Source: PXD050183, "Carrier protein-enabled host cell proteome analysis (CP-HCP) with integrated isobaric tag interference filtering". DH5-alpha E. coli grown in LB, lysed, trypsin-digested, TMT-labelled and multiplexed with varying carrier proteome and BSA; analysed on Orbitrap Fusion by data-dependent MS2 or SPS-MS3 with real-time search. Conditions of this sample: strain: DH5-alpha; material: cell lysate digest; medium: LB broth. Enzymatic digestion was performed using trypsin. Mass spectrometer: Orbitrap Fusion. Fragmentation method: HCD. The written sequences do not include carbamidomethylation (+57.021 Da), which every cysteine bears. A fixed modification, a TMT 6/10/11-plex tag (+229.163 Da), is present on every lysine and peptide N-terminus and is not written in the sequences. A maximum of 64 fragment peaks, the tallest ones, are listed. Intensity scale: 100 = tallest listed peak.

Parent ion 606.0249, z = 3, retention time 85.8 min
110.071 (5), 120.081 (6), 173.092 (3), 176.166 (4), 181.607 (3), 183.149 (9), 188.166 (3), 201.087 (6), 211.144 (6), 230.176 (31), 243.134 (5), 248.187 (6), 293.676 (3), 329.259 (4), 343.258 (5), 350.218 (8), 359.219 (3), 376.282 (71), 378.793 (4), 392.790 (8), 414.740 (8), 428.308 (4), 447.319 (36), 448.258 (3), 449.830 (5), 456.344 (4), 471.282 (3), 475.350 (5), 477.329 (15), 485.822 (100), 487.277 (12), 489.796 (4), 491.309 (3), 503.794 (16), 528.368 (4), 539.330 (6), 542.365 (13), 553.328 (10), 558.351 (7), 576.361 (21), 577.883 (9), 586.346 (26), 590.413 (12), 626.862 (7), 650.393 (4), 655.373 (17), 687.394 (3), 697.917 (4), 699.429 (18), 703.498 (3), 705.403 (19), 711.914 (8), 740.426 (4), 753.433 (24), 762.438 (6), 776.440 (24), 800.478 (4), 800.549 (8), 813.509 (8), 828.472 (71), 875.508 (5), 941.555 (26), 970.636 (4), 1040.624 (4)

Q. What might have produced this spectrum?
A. EQVLEIVAEEAK
Conf.: near certain
Other possibilities: none in contention

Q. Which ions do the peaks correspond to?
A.
int. AE-CO	173.092
int. AE	201.087
int. LE	243.134
b1	359.219
y1	376.282
y2	447.319
b2	487.277
a3	558.351
y3	576.361
b3	586.346
y4-H2O	687.394
b4	699.429
y4	705.403
y5	776.440
a5	800.478
b5	828.472
y6	875.508
b6	941.555
b7	1040.624

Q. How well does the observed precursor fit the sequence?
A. Theory gives m/z 606.0205; the error is then +7.3 ppm.

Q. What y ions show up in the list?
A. y1, y2, y3, y4, y5 and y6.

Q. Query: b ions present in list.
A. b1, b2, b3, b4, b5, b6 and b7.